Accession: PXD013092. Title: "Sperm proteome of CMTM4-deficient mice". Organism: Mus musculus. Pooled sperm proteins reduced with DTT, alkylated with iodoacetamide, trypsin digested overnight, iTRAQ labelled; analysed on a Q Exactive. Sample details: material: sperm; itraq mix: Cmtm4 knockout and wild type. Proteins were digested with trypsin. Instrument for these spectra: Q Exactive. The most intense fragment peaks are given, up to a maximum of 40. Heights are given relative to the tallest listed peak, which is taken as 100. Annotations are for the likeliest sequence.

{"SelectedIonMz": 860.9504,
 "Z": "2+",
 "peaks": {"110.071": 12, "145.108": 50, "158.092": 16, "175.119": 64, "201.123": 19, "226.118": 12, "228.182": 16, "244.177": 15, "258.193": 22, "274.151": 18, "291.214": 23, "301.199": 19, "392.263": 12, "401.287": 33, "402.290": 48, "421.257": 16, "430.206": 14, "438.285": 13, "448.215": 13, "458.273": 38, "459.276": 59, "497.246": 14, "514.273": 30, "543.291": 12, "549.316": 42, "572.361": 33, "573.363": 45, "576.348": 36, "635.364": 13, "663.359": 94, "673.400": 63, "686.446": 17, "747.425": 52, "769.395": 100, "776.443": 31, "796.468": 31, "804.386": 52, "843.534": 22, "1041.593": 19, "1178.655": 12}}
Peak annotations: y1 +K[+144.1021] (291.214), y2 +T (392.263), y4 +PS (576.348), y5 +P (673.400), b1 +[+144.1021]-E (274.151), b3 +SS (448.215), b6 +LQD (804.386), b3-H2O (430.206), b4-H2O (543.291), tag ion (145.108)
ID: [+144.1021]-ESSLQDMLPPSTK[+144.1021]
Reliability: 99%
Mods: an iTRAQ 4-plex tag on the N-terminus and an iTRAQ 4-plex tag on K13; Molecular formula: C68[13C]6H125N17[15N]2O25S; Mass error: -5.5 ppm; Matched intensity: 24%; Cleavages seen: 7 of 12; Neutral mass: 1719.886 Da; Order not shown by the fragments: L4-D6, M7-L8, P10-S11